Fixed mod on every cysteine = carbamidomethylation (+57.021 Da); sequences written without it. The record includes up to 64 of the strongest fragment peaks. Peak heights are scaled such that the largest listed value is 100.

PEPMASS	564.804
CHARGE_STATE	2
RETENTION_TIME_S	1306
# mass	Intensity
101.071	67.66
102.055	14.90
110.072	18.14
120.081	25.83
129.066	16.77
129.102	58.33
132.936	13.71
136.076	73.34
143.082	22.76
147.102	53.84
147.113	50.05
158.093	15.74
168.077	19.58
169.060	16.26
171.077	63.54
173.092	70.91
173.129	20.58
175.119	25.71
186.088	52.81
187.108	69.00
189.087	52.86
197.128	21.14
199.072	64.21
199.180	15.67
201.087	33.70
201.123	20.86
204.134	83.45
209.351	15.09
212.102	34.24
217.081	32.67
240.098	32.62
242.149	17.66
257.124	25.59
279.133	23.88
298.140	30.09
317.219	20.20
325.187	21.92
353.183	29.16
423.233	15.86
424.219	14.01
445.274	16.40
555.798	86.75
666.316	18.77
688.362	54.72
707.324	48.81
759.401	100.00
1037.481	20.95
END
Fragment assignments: a1 (101.071), imm. E (102.055), internal GA (129.066), y1-H2O (129.102), y1 (147.113), a2 (158.093), b2-H2O (168.077), b2-NH3 (169.060), b2 (186.088), y2-NH3 (187.108), y2 (204.134), b3-NH3 (240.098), internal QL (242.149), b3 (257.124), y3 (317.219), b4-NH3 (353.183), b5-H2O (423.233), b5-NH3 (424.219), y4 (445.274), precursor-H2O++ (555.798), b7-H2O (666.316), y6 (688.362), y7 (759.401)
Possible identities:
1. QGALANEQLGK | 0.99
Mods: none | Chemical formula: C47H81N15O17 | Explained intensity: 52% | Bond coverage: 8 of 10 | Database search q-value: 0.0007 | Protein: Acyl-coenzyme A oxidase (Os06g0103500, A3B7J2) | Organism: Oryza sativa

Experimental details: This one is from Oryza sativa. Sample conditions: material: etiolated seedlings; treatment: ethylene; dose: 10 μL/L; time: 8 h ethylene, 2-day-old seedlings; extract: GFP-Trap immunoprecipitation. Cleavage enzyme: trypsin. Acquired on Q Exactive.